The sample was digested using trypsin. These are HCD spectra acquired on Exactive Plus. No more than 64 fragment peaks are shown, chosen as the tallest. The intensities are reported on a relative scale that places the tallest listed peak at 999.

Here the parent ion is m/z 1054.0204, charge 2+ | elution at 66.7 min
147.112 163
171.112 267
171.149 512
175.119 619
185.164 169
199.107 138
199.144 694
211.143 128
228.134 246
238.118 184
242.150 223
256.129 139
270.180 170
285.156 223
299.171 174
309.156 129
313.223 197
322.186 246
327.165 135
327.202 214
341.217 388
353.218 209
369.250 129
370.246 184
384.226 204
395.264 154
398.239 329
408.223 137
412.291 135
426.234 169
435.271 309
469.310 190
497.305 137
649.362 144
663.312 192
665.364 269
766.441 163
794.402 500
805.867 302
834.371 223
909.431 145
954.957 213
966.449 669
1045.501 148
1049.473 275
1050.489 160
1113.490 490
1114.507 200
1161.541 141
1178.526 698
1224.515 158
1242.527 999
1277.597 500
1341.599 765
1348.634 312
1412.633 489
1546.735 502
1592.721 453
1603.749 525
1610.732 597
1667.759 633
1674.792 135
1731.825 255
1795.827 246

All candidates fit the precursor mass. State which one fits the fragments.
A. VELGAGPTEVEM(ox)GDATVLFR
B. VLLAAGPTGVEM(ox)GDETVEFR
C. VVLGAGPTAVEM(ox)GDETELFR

Best fit: C

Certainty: secure, 99%
Explained peaks: 175.119 -> y1, 322.186 -> y2, 435.271 -> y3, 665.364 -> y5, 794.402 -> y6, 909.431 -> y7, 966.449 -> y8, 1113.490 -> y9, 1242.527 -> y10, 1341.599 -> y11, 1412.633 -> y12, 1610.732 -> y14, 805.867 -> y14^2, 1667.759 -> y15, 834.371 -> y15^2, 1795.827 -> y17, 954.957 -> y18^2, 199.144 -> b2, 369.250 -> b4, 497.305 -> b6, 766.441 -> b9, 1178.526 -> y10-CH4SO, 1224.515 -> y10-H2O, 1277.597 -> y11-CH4SO, 1348.634 -> y12-CH4SO, 1546.735 -> y14-CH4SO, 1592.721 -> y14-H2O, 1603.749 -> y15-CH4SO, 1674.792 -> y16-CH4SO, 1731.825 -> y17-CH4SO, 171.149 -> a2, 469.310 -> a6, 1045.501 -> p-NH3^2, 171.112 -> int(LG), 199.107 -> int(PT), 238.118 -> int(GPT-H2O), 242.150 -> int(LGA), 256.129 -> int(GPT), 270.180 -> int(VLG), 299.171 -> int(LGAG), 327.165 -> int(AGPT), 341.217 -> int(VLGA)